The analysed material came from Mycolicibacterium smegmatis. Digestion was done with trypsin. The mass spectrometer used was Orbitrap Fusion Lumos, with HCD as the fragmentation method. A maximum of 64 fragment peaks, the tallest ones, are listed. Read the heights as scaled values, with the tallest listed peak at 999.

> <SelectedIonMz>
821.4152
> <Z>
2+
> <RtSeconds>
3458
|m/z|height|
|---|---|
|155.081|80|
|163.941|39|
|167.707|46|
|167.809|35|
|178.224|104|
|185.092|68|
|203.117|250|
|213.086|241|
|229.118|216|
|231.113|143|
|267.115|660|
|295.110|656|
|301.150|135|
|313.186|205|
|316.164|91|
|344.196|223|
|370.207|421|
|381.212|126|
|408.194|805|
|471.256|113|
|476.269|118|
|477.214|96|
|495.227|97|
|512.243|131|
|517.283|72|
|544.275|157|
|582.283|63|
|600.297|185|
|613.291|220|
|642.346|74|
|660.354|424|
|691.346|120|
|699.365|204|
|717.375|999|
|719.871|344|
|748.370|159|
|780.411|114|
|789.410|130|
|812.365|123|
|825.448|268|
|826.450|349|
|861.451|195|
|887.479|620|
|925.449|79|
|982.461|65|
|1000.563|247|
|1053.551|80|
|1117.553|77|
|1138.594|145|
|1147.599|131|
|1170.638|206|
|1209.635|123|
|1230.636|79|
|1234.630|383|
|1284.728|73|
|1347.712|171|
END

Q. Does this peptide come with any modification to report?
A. Yes, it bears oxidation on M1 and oxidation on M5.

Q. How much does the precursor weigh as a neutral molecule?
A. 1640.816 Da [(m/z − 1.00728) × 2].

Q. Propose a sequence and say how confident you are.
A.
1) M[Oxidation]FLSM[Oxidation]LGIGPSKTEV - 99%

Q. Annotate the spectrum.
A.
m/z 717.375: y7
m/z 408.194: b3
m/z 267.115: a2
m/z 295.110: b2
m/z 887.479: y9
m/z 660.354: y6
m/z 370.207: internal GPSK
m/z 1234.630: y12
m/z 1000.563: y10
m/z 344.196: b3-CH4SO
m/z 229.118: y2-H2O
m/z 1170.638: y12-CH4SO
m/z 313.186: internal PSK
m/z 699.365: y7-H2O
m/z 861.451: b8-CH4SO
m/z 1347.712: y13
m/z 748.370: b7-CH4SO
m/z 231.113: b2-CH4SO
m/z 1147.599: y11
m/z 789.410: prec-CH4SO²⁺
m/z 812.365: b7
m/z 691.346: b6-CH4SO
m/z 476.269: y4
m/z 495.227: b4
m/z 477.214: b4-H2O
m/z 155.081: internal GP
m/z 925.449: b8
m/z 642.346: y6-H2O
m/z 185.092: internal PS
m/z 982.461: b9